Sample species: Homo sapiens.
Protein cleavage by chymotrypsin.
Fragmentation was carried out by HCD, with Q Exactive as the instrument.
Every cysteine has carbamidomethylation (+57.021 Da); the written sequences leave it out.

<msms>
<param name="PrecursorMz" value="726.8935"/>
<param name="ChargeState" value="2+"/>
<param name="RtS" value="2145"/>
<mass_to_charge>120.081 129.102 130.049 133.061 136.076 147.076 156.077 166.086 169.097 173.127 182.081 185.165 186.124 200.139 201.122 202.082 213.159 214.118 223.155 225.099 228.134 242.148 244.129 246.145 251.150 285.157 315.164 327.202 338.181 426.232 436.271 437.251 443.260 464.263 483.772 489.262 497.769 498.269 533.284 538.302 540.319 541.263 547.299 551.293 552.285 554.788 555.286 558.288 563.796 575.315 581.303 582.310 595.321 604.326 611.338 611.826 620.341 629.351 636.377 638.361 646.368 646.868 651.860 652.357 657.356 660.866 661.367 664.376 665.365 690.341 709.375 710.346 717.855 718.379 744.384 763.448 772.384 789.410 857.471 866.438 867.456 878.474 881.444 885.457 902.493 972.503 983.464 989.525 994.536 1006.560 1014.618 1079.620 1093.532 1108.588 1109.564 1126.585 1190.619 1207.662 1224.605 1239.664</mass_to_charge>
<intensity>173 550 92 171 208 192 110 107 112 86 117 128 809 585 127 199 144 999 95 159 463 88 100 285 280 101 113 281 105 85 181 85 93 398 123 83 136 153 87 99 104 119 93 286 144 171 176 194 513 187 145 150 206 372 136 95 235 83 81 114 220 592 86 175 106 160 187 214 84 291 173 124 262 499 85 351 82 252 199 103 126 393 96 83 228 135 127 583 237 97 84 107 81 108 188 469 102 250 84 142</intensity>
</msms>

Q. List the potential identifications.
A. NVLHSLVDKSNIN
Confidence in the match: confident

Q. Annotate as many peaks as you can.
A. 133.061 = y1, 246.145 = y2, 575.315 = y5, 690.341 = y6, 789.410 = y7, 902.493 = y8, 989.525 = y9, 1126.585 = y10, 563.796 = y10²⁺, 1239.664 = y11, 620.341 = y11²⁺, 214.118 = b2, 327.202 = b3, 464.263 = b4, 551.293 = b5, 664.376 = b6, 763.448 = b7, 878.474 = b8, 1006.560 = b9, 547.299 = b10²⁺, 604.326 = b11²⁺, 660.866 = b12²⁺, 228.134 = y2-H2O, 558.288 = y5-NH3, 772.384 = y7-NH3, 972.503 = y9-NH3, 1109.564 = y10-NH3, 554.788 = y10-H2O²⁺, 555.286 = y10-NH3²⁺, 611.338 = y11-H2O²⁺, 611.826 = y11-NH3²⁺, 533.284 = b5-H2O, 646.368 = b6-H2O, 538.302 = b10-H2O²⁺, 1190.619 = b11-NH3, 595.321 = b11-H2O²⁺, 651.860 = b12-H2O²⁺, 652.357 = b12-NH3²⁺, 186.124 = a2, 718.379 = precursor-NH3²⁺, 173.127 = internal-SL-CO, 185.165 = internal-VL-CO, 201.122 = internal-SL, 202.082 = internal-SN, 213.159 = internal-VL, 223.155 = internal-LH-CO, 225.099 = internal-HS, 244.129 = internal-DK, 251.150 = internal-LH, 315.164 = internal-SNI, 338.181 = internal-LHS, 437.251 = internal-VLHS, 443.260 = internal-KSNI, 661.367 = b12²⁺ M+1

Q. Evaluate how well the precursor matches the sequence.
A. Error in ppm: -0.5 (calculated m/z 726.8939).

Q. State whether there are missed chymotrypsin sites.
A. 2 left uncut: after L3 and L6.